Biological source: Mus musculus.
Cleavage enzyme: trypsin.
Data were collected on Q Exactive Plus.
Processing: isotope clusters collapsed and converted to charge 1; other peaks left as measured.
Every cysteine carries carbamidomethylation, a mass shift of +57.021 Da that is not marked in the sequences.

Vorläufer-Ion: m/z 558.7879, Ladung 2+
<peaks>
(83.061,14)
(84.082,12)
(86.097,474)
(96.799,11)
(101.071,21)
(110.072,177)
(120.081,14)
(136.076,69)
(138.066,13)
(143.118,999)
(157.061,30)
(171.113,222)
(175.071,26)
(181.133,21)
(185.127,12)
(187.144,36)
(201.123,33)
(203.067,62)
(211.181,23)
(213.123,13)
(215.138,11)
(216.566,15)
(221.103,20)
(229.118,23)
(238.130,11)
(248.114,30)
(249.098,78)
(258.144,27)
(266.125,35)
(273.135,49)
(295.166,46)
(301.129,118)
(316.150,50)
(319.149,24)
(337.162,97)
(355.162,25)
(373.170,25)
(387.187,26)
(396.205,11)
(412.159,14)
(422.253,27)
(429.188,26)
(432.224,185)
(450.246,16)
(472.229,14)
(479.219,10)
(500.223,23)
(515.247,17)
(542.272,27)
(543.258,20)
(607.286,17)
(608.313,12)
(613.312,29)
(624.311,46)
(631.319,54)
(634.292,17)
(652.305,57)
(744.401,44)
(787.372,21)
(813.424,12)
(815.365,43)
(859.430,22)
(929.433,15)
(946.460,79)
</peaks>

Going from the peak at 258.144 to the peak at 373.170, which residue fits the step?
They sit 115.026 apart, and that matches aspartate (D) (residue mass 115.027).

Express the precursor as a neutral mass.
1115.561 Da, from (m/z − 1.00728) × 2.

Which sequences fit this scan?
1. GISDLAQHYL: very high, 99%

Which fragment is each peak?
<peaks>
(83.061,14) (?)
(84.082,12) (?)
(86.097,474) (L/I immonium)
(96.799,11) (?)
(101.071,21) (Q immonium)
(110.072,177) (H immonium)
(120.081,14) (?)
(136.076,69) (Y immonium)
(138.066,13) (?)
(143.118,999) (a2)
(157.061,30) (?)
(171.113,222) (b2)
(175.071,26) (int(SD-CO))
(181.133,21) (?)
(185.127,12) (int(LA))
(187.144,36) (?)
(201.123,33) (int(IS))
(203.067,62) (int(SD))
(211.181,23) (?)
(213.123,13) (?)
(215.138,11) (?)
(216.566,15) (?)
(221.103,20) (?)
(229.118,23) (int(DL))
(238.130,11) (int(QH-CO))
(248.114,30) (?)
(249.098,78) (?)
(258.144,27) (b3)
(266.125,35) (int(QH))
(273.135,49) (int(HY-CO))
(295.166,46) (y2)
(301.129,118) (int(HY))
(316.150,50) (int(ISD))
(319.149,24) (?)
(337.162,97) (int(AQH))
(355.162,25) (b4-H2O)
(373.170,25) (b4)
(387.187,26) (int(SDLA))
(396.205,11) (?)
(412.159,14) (?)
(422.253,27) (?)
(429.188,26) (int(QHY))
(432.224,185) (y3)
(450.246,16) (int(LAQH))
(472.229,14) (?)
(479.219,10) (?)
(500.223,23) (int(AQHY))
(515.247,17) (?)
(542.272,27) (y4-H2O)
(543.258,20) (y4-NH3)
(607.286,17) (?)
(608.313,12) (?)
(613.312,29) (?)
(624.311,46) (?)
(631.319,54) (y5)
(634.292,17) (?)
(652.305,57) (?)
(744.401,44) (y6)
(787.372,21) (?)
(813.424,12) (?)
(815.365,43) (?)
(859.430,22) (y7)
(929.433,15) (y8-NH3)
(946.460,79) (y8)
</peaks>

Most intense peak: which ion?
m/z 143.118 = a2; the first 2 residues (GI), charge 1+, minus CO.